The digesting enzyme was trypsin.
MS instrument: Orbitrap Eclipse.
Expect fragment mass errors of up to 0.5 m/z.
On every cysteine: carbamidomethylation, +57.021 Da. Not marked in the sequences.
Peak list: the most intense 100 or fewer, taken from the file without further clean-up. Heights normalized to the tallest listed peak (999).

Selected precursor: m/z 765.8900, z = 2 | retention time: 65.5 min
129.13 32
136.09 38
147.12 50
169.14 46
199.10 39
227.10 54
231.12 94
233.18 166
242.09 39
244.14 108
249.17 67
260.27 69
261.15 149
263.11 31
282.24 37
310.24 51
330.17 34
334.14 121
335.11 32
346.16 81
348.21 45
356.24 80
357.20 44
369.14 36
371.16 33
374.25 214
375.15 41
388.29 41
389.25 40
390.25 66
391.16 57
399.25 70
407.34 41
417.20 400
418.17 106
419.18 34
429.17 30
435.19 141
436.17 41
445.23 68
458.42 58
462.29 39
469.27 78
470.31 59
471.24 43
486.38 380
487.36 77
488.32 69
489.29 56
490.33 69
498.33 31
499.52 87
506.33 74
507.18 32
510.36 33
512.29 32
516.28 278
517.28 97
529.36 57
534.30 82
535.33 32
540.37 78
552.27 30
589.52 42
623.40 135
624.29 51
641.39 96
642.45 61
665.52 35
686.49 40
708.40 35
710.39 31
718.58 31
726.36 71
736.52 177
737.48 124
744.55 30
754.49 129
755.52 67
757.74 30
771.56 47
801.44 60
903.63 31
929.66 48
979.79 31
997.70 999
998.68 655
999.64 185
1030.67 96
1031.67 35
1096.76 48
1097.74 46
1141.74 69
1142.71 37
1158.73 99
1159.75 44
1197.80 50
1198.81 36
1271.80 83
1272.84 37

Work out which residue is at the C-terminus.
K, lysine.

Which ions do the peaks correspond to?
997.70 y9; 998.68 y9 isotope; 417.20 b4-H2O; 516.28 b5-H2O; 435.19 b4; 754.49 y7-NH3; 334.14 b3; 244.14 y2; 418.17 b4-H2O isotope; 517.28 b5-H2O isotope; 499.52 y9++; 534.30 b5; 506.33 a5; 755.52 y7-NH3 isotope; 642.45 y6; 458.42 y4; 529.36 y5; 147.12 y1; 771.56 y7; 169.14 b2-H2O; 436.17 b4 isotope; 129.13 y1-H2O; 535.33 b5 isotope

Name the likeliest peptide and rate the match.
ADM(ox)TVPEELATLPK
ID confidence: 99%